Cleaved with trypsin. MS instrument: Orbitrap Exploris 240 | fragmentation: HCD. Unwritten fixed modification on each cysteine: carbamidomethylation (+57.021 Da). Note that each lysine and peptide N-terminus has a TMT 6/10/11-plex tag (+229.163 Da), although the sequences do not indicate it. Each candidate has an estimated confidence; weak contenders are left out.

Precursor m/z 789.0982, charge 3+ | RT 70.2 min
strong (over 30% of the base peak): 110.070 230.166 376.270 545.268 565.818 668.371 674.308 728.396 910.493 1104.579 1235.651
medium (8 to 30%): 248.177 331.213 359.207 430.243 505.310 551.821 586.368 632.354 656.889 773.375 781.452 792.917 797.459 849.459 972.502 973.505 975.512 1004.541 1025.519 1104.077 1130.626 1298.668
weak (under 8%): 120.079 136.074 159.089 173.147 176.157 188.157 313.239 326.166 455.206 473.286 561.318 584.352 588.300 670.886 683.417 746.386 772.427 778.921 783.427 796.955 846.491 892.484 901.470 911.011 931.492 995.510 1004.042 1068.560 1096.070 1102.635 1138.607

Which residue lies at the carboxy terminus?
The residue is lysine (K).

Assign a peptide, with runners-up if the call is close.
{"EADEVKPLDELYEK": "99%"}

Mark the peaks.
imm. Y = 136.074; cleaved tag = 230.166; internal-PLD = 326.166; a1 = 331.213; b1 = 359.207; y1 = 376.270; b2 = 430.243; internal-PLDE = 455.206; y2 = 505.310; b3 = 545.268; b6^2+ = 565.818; internal-EVK = 586.368; y3 = 668.371; b8^2+ = 670.886; b4 = 674.308; internal-EVKP = 683.417; b9^2+ = 728.396; b5 = 773.375; y4 = 781.452; p-17^3+ = 783.427; b10^2+ = 792.917; y9^2+ = 796.955; y9^2+ isotope = 797.459; y10^2+ = 846.491; b11^2+ = 849.459; y5-18 = 892.484; y5 = 910.493; y11^2+ = 911.011; b13^2+ = 995.510; y13^2+ = 1004.042; y13^2+ isotope = 1004.541; y6 = 1025.519; a6 = 1102.635; b6 = 1130.626; y7 = 1138.607; y8 = 1235.651